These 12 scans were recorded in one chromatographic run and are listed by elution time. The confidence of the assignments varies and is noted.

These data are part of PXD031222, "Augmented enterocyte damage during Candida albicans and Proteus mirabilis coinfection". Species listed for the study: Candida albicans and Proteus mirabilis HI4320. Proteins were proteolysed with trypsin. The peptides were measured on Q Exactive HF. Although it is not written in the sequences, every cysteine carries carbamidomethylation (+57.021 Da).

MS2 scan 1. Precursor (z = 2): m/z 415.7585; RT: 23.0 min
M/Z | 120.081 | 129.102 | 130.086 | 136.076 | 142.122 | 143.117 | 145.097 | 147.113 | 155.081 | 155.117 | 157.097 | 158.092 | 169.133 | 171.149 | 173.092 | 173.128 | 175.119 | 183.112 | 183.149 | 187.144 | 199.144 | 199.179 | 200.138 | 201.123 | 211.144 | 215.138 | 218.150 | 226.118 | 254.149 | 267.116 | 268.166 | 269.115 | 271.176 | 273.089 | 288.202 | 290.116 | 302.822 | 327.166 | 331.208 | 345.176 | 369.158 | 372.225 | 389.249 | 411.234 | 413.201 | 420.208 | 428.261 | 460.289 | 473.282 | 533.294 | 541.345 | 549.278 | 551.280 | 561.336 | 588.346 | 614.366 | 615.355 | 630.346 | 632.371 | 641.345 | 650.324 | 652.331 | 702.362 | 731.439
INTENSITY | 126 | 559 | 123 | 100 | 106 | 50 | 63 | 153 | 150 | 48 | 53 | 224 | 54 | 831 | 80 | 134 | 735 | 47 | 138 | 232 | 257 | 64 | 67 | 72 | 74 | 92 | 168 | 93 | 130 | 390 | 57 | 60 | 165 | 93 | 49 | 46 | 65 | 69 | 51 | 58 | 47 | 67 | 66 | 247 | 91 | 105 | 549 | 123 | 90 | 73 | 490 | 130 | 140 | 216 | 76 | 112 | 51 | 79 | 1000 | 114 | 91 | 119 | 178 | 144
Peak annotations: y1-NH3 at 158.092, a2 at 171.149, y1 at 175.119, b2 at 199.144, y2-NH3 at 271.176, y2 at 288.202, int(ATAT) at 345.176, y3-NH3 at 372.225, y3 at 389.249, y4 at 460.289, y5 at 561.336, y6-H2O at 614.366, y6 at 632.371, y7 at 731.439
Peptide matches:
1) VVATATLR - confident, 99%

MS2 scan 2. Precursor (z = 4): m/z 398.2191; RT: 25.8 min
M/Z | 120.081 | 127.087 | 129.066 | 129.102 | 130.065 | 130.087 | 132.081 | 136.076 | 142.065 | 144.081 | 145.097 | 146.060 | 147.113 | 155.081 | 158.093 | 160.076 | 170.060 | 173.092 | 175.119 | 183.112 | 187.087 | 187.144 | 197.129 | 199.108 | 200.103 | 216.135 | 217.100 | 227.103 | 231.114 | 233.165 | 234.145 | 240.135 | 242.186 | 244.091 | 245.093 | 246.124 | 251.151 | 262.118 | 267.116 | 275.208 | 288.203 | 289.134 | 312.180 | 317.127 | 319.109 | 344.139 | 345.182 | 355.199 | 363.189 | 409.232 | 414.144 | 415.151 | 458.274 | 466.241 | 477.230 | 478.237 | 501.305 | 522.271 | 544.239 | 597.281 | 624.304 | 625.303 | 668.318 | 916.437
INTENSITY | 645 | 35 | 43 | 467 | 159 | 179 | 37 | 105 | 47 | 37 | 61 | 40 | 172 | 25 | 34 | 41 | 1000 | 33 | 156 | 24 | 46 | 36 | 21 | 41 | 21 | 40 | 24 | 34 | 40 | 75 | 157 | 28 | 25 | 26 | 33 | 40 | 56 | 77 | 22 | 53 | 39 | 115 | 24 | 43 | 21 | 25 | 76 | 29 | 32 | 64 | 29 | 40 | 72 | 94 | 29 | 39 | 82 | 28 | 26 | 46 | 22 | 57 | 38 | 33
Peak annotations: imm F at 120.081, y1-H2O at 129.102, y1-NH3 at 130.087, y1 at 147.113, a2 at 233.165, y2 at 275.208, int(PEK) at 355.199, y4 at 501.305, y8 at 916.437
Peptide matches:
1) FLTALKGENDPEKK - probable, 90%

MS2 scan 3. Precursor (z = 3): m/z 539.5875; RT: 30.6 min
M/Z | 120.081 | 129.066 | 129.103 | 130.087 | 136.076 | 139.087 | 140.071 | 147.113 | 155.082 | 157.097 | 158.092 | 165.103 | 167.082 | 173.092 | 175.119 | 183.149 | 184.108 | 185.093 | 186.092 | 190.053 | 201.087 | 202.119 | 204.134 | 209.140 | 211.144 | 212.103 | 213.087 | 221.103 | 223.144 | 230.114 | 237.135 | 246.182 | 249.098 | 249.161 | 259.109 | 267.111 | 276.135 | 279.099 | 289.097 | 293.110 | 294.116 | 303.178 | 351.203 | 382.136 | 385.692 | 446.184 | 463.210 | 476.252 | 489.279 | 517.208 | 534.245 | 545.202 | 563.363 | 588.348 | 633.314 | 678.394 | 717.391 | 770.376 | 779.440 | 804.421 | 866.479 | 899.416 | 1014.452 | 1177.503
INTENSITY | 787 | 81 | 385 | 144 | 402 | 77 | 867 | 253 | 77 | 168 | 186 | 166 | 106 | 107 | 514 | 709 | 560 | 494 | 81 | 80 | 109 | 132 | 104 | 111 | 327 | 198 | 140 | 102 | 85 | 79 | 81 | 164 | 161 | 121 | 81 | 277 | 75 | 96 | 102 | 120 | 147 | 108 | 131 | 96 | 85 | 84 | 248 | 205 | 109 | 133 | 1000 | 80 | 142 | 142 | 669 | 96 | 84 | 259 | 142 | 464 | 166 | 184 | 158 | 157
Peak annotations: imm Y at 136.076, y1-NH3 at 158.092, y1 at 175.119, a2 at 202.119, b2-H2O at 212.103, b2-NH3 at 213.087, b2 at 230.114, y5-NH3^2+ at 259.109, int(ACG) at 289.097, y3 at 303.178, int(DEH) at 382.136, y7^2+ at 385.692, y4-NH3 at 446.184, y4 at 463.210, y5 at 534.245, int(YDEH) at 545.202, y6 at 633.314, y7 at 770.376, y8 at 899.416, y9 at 1014.452, y10 at 1177.503
Peptide matches:
1) QTPLYDEHVACGAR - confident, 99%

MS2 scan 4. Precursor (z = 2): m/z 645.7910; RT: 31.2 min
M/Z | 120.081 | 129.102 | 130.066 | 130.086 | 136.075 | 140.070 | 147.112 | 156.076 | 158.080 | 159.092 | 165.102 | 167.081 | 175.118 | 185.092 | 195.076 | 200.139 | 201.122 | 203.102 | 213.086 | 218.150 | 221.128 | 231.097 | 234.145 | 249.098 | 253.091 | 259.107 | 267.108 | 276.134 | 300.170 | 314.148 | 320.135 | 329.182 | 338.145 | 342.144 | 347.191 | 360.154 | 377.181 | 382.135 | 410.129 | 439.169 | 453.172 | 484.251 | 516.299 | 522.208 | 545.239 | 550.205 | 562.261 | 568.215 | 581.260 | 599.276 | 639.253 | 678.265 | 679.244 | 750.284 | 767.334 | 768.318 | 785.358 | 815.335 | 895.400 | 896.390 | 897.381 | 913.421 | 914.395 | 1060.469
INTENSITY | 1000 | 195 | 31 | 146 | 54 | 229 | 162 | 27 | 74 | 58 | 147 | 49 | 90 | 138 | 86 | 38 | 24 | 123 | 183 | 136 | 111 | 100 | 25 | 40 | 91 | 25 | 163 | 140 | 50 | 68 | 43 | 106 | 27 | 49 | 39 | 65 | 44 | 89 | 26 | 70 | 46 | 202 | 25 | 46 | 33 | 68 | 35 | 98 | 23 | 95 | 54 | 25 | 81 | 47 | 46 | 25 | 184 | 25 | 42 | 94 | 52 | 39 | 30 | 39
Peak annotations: imm F at 120.081, y1-H2O at 129.102, y1-NH3 at 130.086, y1 at 147.112, imm W at 159.092, y2-H2O at 200.139, y2-NH3 at 201.122, a2 at 203.102, b2-H2O at 213.086, y2 at 218.150, b2 at 231.097, int(HE-H2O) at 249.098, int(DH) at 253.091, int(HE) at 267.108, int(FQ) at 276.134, int(HEA-H2O) at 320.135, y3-H2O at 329.182, int(HEA) at 338.145, y3 at 347.191, b3-H2O at 360.154, int(TFQ) at 377.181, int(DHE) at 382.135, int(WDH) at 439.169, int(DHEA) at 453.172, y4 at 484.251, int(WDHE) at 568.215, y9^2+ at 581.260, y5 at 599.276, y6-H2O at 767.334, y6-NH3 at 768.318, y6 at 785.358, y7-H2O at 895.400, y7-NH3 at 896.390, y7 at 913.421, y8 at 1060.469
Peptide matches:
1) ETFQWDHEAK - confident, 99%

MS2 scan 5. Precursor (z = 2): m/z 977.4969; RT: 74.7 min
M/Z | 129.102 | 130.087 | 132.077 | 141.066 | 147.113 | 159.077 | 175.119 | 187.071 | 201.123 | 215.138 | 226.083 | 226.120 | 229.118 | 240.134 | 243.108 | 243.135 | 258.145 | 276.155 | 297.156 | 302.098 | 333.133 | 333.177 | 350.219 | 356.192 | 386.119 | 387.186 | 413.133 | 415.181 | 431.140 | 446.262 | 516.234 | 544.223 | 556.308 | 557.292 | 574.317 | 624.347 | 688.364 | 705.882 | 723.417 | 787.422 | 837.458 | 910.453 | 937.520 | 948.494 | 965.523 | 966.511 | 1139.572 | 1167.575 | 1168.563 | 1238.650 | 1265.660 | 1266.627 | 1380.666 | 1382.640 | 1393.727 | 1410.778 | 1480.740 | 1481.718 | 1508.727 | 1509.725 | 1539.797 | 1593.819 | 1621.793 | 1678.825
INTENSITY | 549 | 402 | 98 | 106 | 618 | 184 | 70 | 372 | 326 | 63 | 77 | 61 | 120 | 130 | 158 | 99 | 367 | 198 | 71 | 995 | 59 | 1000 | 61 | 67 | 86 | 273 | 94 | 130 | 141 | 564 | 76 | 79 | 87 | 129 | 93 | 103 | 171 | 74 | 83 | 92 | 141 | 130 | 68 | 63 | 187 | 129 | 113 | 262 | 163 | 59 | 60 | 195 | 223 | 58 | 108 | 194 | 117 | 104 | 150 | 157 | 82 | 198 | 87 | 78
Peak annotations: y1-H2O at 129.102, y1-NH3 at 130.087, y1 at 147.113, a2 at 159.077, b2 at 187.071, int(DI-CO) at 201.123, int(IE-CO) at 215.138, int(DI) at 229.118, int(NQ) at 243.108, int(IE) at 243.135, y2-H2O at 258.145, y2 at 276.155, b3 at 302.098, y3 at 333.177, int(NQL) at 356.192, a4 at 387.186, b4 at 415.181, y4 at 446.262, b5 at 544.223, y5-H2O at 556.308, y5-NH3 at 557.292, y5 at 574.317, int(PLRQE) at 624.347, y6 at 688.364, y12^2+ at 705.882, int(PLRQEV) at 723.417, y7 at 787.422, b8 at 910.453, a10 at 1139.572, b10 at 1167.575, b11 at 1266.627, b12 at 1380.666, y12-NH3 at 1393.727, y12 at 1410.778, a13 at 1480.740, b13 at 1508.727, b13 M+1 at 1509.725, y13 at 1539.797, a14 at 1593.819, b14 at 1621.793, b15 at 1678.825
Peptide matches:
1) GEDIEPLRQEVNQLGEK - confident, 99%

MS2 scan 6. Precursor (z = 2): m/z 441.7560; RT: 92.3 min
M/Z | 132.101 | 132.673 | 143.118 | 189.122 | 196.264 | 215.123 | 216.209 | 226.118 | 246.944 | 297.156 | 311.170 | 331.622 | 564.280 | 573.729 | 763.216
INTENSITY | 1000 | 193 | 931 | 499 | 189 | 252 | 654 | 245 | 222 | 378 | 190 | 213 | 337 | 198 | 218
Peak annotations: y1 at 132.101, y2 at 189.122, b3 at 226.118, b4 at 297.156, int(PAAA) at 311.170, b7-NH3 at 564.280
Peptide matches:
1) GPAAANVIGL - probable, 90%

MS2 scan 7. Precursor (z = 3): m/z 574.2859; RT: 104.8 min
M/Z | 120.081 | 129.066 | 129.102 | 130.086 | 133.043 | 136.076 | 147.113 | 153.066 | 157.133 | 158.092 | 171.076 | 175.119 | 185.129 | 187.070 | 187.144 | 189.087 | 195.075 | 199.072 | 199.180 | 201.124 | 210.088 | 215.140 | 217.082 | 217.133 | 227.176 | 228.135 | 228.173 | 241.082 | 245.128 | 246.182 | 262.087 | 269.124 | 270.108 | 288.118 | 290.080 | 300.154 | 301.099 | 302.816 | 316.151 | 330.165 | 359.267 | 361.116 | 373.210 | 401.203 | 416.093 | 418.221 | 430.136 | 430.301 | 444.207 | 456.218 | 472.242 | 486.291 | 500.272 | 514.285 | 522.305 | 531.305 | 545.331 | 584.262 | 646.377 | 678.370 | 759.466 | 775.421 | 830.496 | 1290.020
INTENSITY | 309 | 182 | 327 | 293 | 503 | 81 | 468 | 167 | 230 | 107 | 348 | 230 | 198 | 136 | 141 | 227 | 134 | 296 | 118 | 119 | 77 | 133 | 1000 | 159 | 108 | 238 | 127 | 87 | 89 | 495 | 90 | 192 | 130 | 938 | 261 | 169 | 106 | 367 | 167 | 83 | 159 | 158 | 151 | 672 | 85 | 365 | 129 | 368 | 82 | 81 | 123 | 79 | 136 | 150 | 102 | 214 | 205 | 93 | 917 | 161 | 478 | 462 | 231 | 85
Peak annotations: y1-H2O at 129.102, y1-NH3 at 130.086, imm C(cam) at 133.043, y1 at 147.113, a2 at 189.087, b2-H2O at 199.072, b2 at 217.082, y2-H2O at 228.173, y2 at 246.182, int(TDA-H2O) at 270.108, int(TDA) at 288.118, int(DAL) at 300.154, b3 at 316.151, int(ITD) at 330.165, y3 at 359.267, int(CEA) at 361.116, int(AITD) at 401.203, y4 at 430.301, b4 at 444.207, y5 at 545.331, b6-H2O at 584.262, y6 at 646.377, y7 at 759.466, y8 at 830.496
Peptide matches:
1) TDVQGTCEAITDALVK - confident, 99%
Probable second peptide in the scan: EENPFLGWR/2 at m/z 574.28, with y1 at 175.119, y3 at 418.221, y4 at 531.305, y5 at 678.370, y6 at 775.421

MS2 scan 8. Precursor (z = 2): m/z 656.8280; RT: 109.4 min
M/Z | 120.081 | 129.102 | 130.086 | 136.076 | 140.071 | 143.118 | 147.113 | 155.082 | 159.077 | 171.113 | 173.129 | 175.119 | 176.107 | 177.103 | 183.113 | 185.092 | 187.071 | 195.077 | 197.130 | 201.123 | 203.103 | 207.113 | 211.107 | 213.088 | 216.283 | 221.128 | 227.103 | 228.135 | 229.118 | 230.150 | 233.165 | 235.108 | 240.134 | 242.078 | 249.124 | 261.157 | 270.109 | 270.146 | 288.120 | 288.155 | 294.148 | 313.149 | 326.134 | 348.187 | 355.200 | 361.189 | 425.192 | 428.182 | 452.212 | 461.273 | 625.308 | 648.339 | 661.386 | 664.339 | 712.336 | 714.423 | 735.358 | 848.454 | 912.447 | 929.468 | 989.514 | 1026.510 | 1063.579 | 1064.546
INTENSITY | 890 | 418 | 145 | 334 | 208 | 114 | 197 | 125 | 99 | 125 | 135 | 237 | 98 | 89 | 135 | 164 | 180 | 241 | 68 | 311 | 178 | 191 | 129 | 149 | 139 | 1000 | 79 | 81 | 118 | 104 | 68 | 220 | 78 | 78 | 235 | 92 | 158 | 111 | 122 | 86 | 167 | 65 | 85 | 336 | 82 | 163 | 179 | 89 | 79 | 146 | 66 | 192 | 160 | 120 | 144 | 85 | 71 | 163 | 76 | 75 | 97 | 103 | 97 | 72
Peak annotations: y1-H2O at 129.102, y1-NH3 at 130.086, y1 at 147.113, a2 at 203.103, b2-H2O at 213.088, y2-CH4SO at 230.150, b3-H2O at 270.109, b3 at 288.120, y2 at 294.148, y3-CH4SO at 361.189, y3 at 425.192, y5 at 625.308, y6-CH4SO at 648.339, y6 at 712.336, y8-CH4SO at 848.454, y8 at 912.447, y10-H2O at 1064.546
Peptide matches:
1) ETGLSISSLMM(ox)K - probable, 95%
Probable second peptide in the scan: TFSSDISLISGGK/2 at m/z 656.34, with b2 at 249.124, y3 at 261.157, y4 at 348.187, y5 at 461.273, y7 at 661.386

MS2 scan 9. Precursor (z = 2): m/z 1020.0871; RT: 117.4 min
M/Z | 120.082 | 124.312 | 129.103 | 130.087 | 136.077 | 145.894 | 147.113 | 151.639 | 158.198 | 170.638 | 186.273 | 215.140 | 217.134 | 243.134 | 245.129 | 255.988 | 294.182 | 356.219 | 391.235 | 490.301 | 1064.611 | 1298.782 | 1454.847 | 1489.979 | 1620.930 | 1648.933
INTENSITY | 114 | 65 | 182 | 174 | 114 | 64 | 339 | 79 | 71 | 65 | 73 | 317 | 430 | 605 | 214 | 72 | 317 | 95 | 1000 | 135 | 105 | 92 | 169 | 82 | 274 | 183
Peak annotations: imm F at 120.082, y1-H2O at 129.103, y1-NH3 at 130.087, y1 at 147.113, a2 at 215.140, int(PF-CO) at 217.134, b2 at 243.134, int(PF) at 245.129, y2 at 294.182, b3 at 356.219, y3 at 391.235, y4 at 490.301, y14 at 1454.847, b16 at 1648.933
Peptide matches:
1) IEITQGVNTARPIGVVPFK - probable, 90%

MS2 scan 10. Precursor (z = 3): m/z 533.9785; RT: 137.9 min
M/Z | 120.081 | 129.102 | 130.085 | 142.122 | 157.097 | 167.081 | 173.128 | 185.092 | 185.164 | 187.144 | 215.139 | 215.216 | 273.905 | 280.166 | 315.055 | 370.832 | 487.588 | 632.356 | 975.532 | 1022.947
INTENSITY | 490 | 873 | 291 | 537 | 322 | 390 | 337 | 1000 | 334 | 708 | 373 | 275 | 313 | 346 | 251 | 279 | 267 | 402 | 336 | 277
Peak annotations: y1-H2O at 129.102, y1-NH3 at 130.085, a2 at 187.144, b2 at 215.139, y5 at 632.356, y8 at 975.532
Peptide matches:
1) ITPSILTELDELKK - possible, 60%

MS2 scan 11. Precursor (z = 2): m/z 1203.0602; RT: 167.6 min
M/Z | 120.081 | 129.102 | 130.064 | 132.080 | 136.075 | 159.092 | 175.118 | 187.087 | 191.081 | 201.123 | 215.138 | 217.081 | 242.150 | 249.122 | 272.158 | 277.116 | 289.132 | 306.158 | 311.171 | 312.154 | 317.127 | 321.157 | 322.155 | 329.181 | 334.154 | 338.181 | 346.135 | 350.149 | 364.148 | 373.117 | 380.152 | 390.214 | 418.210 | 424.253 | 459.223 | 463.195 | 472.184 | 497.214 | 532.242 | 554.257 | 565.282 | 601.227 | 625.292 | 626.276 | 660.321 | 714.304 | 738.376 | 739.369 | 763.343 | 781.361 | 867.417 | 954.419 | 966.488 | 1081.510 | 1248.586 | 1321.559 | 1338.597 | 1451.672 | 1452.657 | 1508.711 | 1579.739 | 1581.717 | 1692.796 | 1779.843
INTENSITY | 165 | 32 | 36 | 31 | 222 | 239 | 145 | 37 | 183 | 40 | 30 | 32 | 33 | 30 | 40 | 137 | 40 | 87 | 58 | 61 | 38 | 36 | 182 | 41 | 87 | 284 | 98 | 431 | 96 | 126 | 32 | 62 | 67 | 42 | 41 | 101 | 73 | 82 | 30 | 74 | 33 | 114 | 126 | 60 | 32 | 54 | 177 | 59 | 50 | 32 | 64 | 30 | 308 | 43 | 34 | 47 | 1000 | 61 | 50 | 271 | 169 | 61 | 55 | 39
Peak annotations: imm F at 120.081, imm Y at 136.075, imm W at 159.092, y1 at 175.118, int(SL) at 201.123, int(ES) at 217.081, int(LAG) at 242.150, int(FE-CO) at 249.122, int(SLA) at 272.158, int(FE) at 277.116, int(WF-CO) at 306.158, y2-NH3 at 321.157, a2 at 322.155, int(SLAG) at 329.181, int(WF) at 334.154, y2 at 338.181, b2 at 350.149, int(FES) at 364.148, int(PCD) at 373.117, int(WFE) at 463.195, int(PCDV) at 472.184, b3 at 497.214, y4 at 554.257, int(PCDVE) at 601.227, y5 at 625.292, y6 at 738.376, y14-H2O^2+ at 781.361, y7 at 867.417, b8 at 954.419, y8 at 966.488, y9 at 1081.510, y11-NH3 at 1321.559, y11 at 1338.597, y12 at 1451.672, y13 at 1508.711, y14 at 1579.739, y15 at 1692.796, y16 at 1779.843
Peptide matches:
1) YWFESLAGIPCDVEIASEYR - confident, 99%

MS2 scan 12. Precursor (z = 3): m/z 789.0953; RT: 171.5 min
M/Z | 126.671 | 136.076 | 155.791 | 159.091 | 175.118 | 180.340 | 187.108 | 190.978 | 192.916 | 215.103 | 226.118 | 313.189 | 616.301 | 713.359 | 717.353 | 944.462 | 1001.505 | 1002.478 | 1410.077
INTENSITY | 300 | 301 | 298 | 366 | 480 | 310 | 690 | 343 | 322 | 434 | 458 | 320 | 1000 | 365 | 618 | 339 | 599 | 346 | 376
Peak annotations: y1 at 175.118, a2 at 187.108, b2 at 215.103, int(ALQ) at 313.189, y5 at 616.301, b7 at 713.359, y6 at 717.353, y8 at 944.462, y9 at 1001.505
Peptide matches:
1) DVIENAALQALIIGNLTPEQSR - probable, 90%